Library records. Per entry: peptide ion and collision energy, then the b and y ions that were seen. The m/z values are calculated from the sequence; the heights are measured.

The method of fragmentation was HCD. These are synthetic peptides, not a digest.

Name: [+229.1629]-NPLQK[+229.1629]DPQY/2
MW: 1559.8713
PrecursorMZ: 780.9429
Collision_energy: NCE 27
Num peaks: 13
344.213 14 b1
407.193 6 y3
520.337 4 b5^2
554.350 2 b3
577.850 100 b6^2
609.340 4 y8^2
626.377 2 b7^2
682.409 3 b4
690.406 12 b8^2
879.477 3 y5
1007.536 2 y6
1154.693 7 b6
1217.673 12 y8

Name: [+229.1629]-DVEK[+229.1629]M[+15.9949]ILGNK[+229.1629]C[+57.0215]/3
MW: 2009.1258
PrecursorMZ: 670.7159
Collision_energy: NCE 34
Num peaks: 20
179.048 12 y1
345.197 88 b1
410.731 2 y5^2
444.266 25 b2
465.787 52 b4^2
536.306 29 y2
539.304 33 b5^2
573.308 48 b3
595.846 31 b6^2
650.349 27 y3
652.388 23 b7^2
680.899 6 b8^2
707.371 100 y4
719.420 8 y8^2
737.921 6 b9^2
783.941 4 y9^2
820.455 65 y5
833.475 10 y10^2
930.566 4 b4
933.539 17 y6

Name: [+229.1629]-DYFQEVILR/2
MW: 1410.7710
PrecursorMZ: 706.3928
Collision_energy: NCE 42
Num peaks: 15
175.119 100 y1
288.203 13 y2
345.197 62 b1
401.287 8 y3
500.355 25 y4
508.260 37 b2
629.398 6 y5
655.329 34 b3
757.457 5 y6
783.387 29 b4
904.525 7 y7
912.430 56 b5
1011.498 20 b6
1067.588 25 y8
1124.583 3 b7

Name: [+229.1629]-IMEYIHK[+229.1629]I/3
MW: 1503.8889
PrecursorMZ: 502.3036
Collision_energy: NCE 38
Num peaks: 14
313.713 43 y3^2
343.254 16 b1
370.255 3 y4^2
451.787 2 y5^2
474.295 19 b2
489.360 79 y2
508.775 7 b6^2
581.828 2 y7^2
603.337 100 b3
626.419 56 y3
739.503 4 y4
766.401 77 b4
879.485 29 b5
902.566 2 y5

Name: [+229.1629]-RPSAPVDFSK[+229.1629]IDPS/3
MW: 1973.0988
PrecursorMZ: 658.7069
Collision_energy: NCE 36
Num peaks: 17
203.103 32 y2
318.130 7 y3
321.200 5 b4^2
369.727 14 b5^2
386.271 7 b1
419.261 9 b6^2
476.774 100 b7^2
550.309 7 b8^2
593.825 7 b9^2
641.393 5 b4
772.453 14 b10^2
828.995 5 b11^2
837.514 2 b6
875.504 5 y6
886.509 18 b12^2
952.541 7 b7
1022.572 5 y7

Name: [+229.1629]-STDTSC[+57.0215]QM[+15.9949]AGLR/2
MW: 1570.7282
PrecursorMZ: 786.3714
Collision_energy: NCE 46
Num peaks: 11
175.119 88 y1
288.203 9 y2
317.202 32 b1
345.224 17 y3
416.262 38 y4
418.250 13 b2
533.277 100 b3
634.325 38 b4
721.357 41 b5
881.387 24 b6
1009.446 16 b7

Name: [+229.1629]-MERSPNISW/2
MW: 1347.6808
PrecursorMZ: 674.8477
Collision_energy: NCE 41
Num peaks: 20
205.097 54 y1
292.129 41 y2
361.211 36 b1
367.197 16 b4^2
405.213 2 y3
415.723 4 b5^2
472.745 100 b6^2
490.253 52 b2
519.256 2 y4
529.287 14 b7^2
572.803 18 b8^2
616.309 11 y5
646.354 16 b3
733.386 5 b4
830.439 7 b5
859.442 18 y7
944.482 50 b6
988.485 16 y8
1057.566 4 b7
1144.598 2 b8